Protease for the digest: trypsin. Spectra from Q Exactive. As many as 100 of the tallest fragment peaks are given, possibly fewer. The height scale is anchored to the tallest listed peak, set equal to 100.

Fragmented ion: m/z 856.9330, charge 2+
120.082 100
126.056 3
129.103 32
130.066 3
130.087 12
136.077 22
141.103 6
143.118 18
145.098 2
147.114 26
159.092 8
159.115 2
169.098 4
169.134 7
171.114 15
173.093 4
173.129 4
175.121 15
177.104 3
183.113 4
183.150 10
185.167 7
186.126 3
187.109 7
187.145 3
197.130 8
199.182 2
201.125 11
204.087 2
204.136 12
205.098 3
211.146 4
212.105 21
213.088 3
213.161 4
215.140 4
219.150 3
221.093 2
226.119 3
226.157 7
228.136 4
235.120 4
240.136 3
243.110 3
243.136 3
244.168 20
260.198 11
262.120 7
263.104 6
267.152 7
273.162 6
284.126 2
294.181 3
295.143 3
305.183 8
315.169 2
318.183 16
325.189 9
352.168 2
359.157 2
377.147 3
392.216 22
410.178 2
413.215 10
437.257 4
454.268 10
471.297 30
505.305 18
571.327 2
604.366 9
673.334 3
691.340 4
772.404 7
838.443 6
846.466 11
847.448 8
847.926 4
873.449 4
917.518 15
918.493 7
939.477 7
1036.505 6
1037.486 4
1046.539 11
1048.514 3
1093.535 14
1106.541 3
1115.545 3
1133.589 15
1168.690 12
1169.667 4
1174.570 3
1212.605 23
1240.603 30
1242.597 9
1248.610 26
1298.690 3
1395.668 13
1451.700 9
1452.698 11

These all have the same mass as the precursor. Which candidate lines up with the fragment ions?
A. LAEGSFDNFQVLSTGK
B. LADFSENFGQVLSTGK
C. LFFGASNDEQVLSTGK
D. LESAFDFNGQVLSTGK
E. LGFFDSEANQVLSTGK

LGFFDSEANQVLSTGK, listed as E. Match counts for b and y ions: 6 for A, 6 for B, 8 for C, 7 for D and 14 for E.

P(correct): 99%
Peak identities: y1 at 147.114; y2 at 204.136; y3 at 305.183; y4 at 392.216; y5 at 505.305; y6 at 604.366; y8 at 846.466; y9 at 917.518; y10 at 1046.539; y11 at 1133.589; y12 at 1248.610; y13 at 1395.668; b2 at 171.114; b3 at 318.183; y1-H2O at 129.103; y1-NH3 at 130.087; y2-H2O at 186.126; y2-NH3 at 187.109; a2 at 143.118; prec-H2O++ at 847.926; GFF internal at 352.168; ANQV internal at 413.215; imm. F at 120.082